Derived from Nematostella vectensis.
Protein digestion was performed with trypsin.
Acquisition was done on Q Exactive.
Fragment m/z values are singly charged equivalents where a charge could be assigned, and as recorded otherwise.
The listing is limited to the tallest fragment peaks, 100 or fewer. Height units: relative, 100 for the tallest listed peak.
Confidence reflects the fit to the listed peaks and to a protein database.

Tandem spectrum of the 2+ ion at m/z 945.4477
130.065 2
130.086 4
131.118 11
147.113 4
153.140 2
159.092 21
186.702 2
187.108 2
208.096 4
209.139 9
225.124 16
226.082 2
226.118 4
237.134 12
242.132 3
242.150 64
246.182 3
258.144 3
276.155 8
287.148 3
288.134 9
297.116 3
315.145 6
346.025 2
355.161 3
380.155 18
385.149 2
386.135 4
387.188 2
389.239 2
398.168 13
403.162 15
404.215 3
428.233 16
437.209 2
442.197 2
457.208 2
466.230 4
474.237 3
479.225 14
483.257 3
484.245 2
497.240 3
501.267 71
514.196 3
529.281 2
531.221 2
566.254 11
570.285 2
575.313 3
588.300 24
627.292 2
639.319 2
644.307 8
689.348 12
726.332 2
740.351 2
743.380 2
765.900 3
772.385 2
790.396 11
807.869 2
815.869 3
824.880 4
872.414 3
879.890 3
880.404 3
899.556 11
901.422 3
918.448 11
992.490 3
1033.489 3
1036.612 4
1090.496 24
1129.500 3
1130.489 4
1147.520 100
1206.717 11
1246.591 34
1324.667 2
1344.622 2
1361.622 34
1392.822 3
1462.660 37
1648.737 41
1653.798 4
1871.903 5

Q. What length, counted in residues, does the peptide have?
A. The peptide has 17 residues.

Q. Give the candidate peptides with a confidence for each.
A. IQWTDVGGDQTTSPQEK (confidence 0.99)

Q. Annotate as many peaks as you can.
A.
ion	m/z
y1-NH3	130.086
y1	147.113
imm W	159.092
b2-NH3	225.124
internal PQ	226.118
b2	242.150
y2-H2O	258.144
y2	276.155
internal WT	288.134
internal QW	315.145
internal PQE	355.161
internal WTD-H2O	385.149
y3-NH3	387.188
internal WTD	403.162
y3	404.215
b3	428.233
internal SPQE	442.197
y4-H2O	483.257
y4-NH3	484.245
y4	501.267
b4	529.281
internal QWTD	531.221
y5-H2O	570.285
y5	588.300
b5	644.307
y6	689.348
b6	743.380
y7-H2O	772.385
y7	790.396
y15-H2O(2+)	815.869
y15(2+)	824.880
y16-H2O(2+)	879.890
y16-NH3(2+)	880.404
y8-NH3	901.422
y8	918.448
y9	1033.489
y10	1090.496
y11-H2O	1129.500
y11-NH3	1130.489
y11	1147.520
y12	1246.591
y13	1361.622
y14	1462.660
y15	1648.737

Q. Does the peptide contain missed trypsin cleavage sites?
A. No missed cleavages.